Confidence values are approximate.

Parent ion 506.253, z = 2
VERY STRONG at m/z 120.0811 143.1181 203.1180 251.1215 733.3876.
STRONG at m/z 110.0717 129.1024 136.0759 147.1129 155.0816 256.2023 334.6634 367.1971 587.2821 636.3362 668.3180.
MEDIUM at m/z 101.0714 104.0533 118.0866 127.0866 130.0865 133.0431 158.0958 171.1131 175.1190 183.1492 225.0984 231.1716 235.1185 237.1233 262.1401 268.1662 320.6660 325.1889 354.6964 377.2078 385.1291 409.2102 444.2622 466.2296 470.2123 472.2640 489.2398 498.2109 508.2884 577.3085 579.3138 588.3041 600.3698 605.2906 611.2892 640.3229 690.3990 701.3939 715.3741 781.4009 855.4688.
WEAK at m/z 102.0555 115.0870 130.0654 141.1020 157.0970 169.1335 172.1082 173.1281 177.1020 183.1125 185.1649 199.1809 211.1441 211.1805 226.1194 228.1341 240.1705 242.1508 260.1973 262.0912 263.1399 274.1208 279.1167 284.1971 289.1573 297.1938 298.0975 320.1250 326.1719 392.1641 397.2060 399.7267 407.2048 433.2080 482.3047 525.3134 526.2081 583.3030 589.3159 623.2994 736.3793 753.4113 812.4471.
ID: FMPGLGFDK
Certainty: 99%
Modified residues: none | Elemental formula: C48H70N10O12S | Bonds covered: 7 of 8 | Organism: Homo sapiens | Measured neutral mass: 1010.491 Da | Stretches of unproven order: F1-M2
Peak annotations:
104.0533,imm. M
120.0811,imm. F
129.1024,y1-H2O
130.0865,y1-NH3
147.1129,y1
228.1341,int(GLG)
251.1215,a2
262.1401,y2
268.1662,int(PGL)
279.1167,b2
320.1250,int(GFD)
325.1889,int(PGLG)
367.1971,y7++
409.2102,y3
433.2080,int(LGFD)
466.2296,y4
579.3138,y5
587.2821,int(PGLGFD)
636.3362,y6
715.3741,y7-H2O
733.3876,y7

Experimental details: Taxonomy: Homo sapiens. Conditions of this sample: material: liver tissue; method: LC-MS/MS, Q Exactive HF. Fragmentation type: HCD.